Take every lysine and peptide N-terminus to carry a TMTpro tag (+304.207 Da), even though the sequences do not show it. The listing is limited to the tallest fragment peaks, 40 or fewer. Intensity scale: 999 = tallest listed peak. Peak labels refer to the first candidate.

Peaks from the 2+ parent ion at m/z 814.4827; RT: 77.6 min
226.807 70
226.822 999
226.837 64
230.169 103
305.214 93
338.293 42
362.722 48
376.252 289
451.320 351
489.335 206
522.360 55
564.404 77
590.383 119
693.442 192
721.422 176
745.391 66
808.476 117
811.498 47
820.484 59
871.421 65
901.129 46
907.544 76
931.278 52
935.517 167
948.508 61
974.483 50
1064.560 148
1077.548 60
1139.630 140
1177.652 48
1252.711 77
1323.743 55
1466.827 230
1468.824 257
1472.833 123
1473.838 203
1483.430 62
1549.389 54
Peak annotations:
- 305.214: intact tag
- 376.252: b1
- 451.320: y1
- 489.335: b2
- 564.404: y2
- 590.383: b3
- 693.442: y3
- 721.422: b4
- 808.476: y4
- 820.484: b5
- 907.544: y5
- 935.517: b6
- 1064.560: b7
- 1139.630: y7
- 1177.652: b8
- 1252.711: y8
Leading candidate: AITMVDELK
Probability: 0.99
Runners-up: none
PTMs: only the fixed ones
Molecular formula: C60[13C]14H128N12[15N]4O21S
Intensity explained: 45%
Backbone bonds with an ion: 8 of 8
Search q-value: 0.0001
Residues whose order the peaks leave open: none

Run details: Peptides were produced with trypsin as the protease. Instrument used: Orbitrap Fusion Lumos.